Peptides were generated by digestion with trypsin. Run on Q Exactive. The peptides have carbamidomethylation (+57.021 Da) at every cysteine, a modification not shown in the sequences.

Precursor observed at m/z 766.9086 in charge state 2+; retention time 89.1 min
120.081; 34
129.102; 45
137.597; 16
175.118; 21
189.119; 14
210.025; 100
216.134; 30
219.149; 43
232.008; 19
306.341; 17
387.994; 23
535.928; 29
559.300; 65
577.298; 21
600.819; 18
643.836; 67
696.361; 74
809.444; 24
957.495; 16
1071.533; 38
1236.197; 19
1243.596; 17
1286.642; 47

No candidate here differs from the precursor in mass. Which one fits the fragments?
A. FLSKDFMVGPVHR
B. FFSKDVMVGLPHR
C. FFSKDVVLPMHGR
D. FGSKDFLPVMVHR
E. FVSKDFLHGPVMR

It is E, FVSKDFLHGPVMR.

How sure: near certain
Annotated peaks: 120.08 -> immonium F | 175.12 -> y1 | 216.13 -> SK internal | 219.15 -> a2 | 559.30 -> y5 | 577.30 -> b5 | 643.84 -> y11^2 | 696.36 -> y6 | 809.44 -> y7 | 1071.53 -> y9